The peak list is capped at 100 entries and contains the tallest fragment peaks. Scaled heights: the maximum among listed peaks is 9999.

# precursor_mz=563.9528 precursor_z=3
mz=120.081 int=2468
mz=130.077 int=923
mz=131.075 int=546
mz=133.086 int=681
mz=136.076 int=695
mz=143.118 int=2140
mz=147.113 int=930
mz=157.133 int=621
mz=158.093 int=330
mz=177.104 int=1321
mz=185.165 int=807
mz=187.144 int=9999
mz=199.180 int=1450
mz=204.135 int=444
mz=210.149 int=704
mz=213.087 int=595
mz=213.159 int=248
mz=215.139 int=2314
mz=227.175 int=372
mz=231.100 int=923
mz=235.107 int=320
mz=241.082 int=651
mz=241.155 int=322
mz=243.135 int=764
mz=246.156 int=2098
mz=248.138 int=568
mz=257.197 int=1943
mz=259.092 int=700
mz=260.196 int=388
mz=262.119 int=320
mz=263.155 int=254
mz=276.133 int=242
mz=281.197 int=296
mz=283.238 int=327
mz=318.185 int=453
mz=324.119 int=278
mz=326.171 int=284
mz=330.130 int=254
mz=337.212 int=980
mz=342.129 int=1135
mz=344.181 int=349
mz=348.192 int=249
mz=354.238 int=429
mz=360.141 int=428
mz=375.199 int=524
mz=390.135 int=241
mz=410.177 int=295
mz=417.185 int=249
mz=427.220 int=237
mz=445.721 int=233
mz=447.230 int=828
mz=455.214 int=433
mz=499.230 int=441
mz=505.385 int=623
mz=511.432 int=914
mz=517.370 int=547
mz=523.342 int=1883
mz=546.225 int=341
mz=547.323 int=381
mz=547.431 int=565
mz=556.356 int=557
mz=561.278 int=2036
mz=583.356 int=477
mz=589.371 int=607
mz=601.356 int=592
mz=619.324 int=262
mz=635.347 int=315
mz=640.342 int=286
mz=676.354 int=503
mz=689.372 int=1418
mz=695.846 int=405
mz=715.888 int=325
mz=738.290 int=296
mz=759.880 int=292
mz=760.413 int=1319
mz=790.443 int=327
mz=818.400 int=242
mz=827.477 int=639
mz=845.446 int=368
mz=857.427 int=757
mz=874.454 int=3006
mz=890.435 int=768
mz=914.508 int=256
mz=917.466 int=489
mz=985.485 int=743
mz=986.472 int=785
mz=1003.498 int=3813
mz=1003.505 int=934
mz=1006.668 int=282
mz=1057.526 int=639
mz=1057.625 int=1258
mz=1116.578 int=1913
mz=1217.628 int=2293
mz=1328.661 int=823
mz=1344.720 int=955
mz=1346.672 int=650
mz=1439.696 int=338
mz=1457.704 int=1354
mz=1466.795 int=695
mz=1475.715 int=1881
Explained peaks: 246.156 is y2; 375.199 is y3; 561.278 is y4; 689.372 is y5; 760.413 is y6; 874.454 is y7; 1003.498 is y8; 1116.578 is y9; 1217.628 is y10; 1346.672 is y11; 1475.715 is y12; 215.139 is b2; 344.181 is b3; 158.093 is y1-NH3; 857.427 is y7-NH3; 985.485 is y8-H2O; 986.472 is y8-NH3; 1328.661 is y11-H2O; 1457.704 is y12-H2O; 326.171 is b3-H2O; 455.214 is b4-H2O; 187.144 is a2; 213.087 is internal ET-H2O; 231.100 is internal ET; 241.082 is internal EE-H2O; 243.135 is internal LE; 259.092 is internal EE; 342.129 is internal EET-H2O; 360.141 is internal EET
Match: TLEETLENAKWEAR
Estimated probability: 0.99
Mods: none; Chemical formula: C73H116N20O26; Theoretical neutral mass: 1688.8370 Da; Mass error: -0.2 ppm; Matched intensity: 51%; Backbone bonds with an ion: 11 of 13; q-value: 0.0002; Order taken from the database: T1-L2, A13-R14

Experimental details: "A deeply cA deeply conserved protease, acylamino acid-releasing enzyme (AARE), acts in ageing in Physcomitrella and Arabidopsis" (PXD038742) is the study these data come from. Sample details: organism: Physcomitrella patens. Peptides were produced with trypsin as the protease. MS instrument: Q Exactive.